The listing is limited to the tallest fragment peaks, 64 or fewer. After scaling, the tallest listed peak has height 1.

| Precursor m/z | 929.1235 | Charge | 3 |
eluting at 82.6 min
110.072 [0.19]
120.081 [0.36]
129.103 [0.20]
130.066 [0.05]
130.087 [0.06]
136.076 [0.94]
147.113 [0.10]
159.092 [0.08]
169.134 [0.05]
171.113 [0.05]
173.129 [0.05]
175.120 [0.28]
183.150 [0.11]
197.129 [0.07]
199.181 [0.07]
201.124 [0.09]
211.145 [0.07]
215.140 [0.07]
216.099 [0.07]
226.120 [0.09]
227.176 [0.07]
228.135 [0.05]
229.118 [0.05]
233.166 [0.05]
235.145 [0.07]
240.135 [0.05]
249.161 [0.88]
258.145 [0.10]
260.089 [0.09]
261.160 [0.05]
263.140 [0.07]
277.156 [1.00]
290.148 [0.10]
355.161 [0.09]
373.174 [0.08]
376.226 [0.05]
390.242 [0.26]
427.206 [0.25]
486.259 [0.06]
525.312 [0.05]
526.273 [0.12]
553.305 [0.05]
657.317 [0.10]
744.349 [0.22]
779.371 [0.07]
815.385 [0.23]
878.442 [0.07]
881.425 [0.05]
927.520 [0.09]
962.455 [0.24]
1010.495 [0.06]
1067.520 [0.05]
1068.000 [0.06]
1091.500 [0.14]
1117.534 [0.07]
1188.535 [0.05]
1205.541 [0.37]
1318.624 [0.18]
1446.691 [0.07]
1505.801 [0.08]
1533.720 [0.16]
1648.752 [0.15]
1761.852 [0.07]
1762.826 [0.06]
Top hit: YLLYVDGSLLDSQINEFASMVHDR
Probability correct: 0.99
Modifications: none
Elemental formula: C124H189N31O40S
Theoretical neutral mass: 2784.3429 Da
Precursor error: +2.1 ppm
Explained intensity: 79%
Cleavages seen: 18 of 23
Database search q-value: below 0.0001
Observed mass: 2784.349 Da
Order not shown by the fragments: Y1-L2, V5-L9
Assigned peaks: 277.156 (b2+), 136.076 (Y immonium), 249.161 (a2+), 1205.541 (y10+), 120.081 (F immonium), 175.120 (y1+), 390.242 (b3+), 427.206 (y3+), 962.455 (y8+), 815.385 (y7+), 744.349 (y6+), 110.072 (H immonium), 1318.624 (y11+), 1533.720 (y13+), 1648.752 (y14+), 1091.500 (y9+), 526.273 (y4+), 290.148 (y2+), 258.145 (internal GSL), 657.317 (y5+), 201.124 (internal SL), 260.089 (internal DGS), 373.174 (internal DGSL), 235.145 (internal YV-CO), 263.140 (internal YV), 199.181 (internal LL-CO), 216.099 (internal SQ), 1446.691 (y12+), 227.176 (internal LL), 376.226 (internal LYV), 553.305 (b4+), 173.129 (internal SL-CO), 240.135 (internal GSL-H2O), 881.425 (y15++), 228.135 (internal IN), 229.118 (internal LD), 525.312 (a4+)

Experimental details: The proteins underwent trypsin digestion. The fragments were produced by HCD.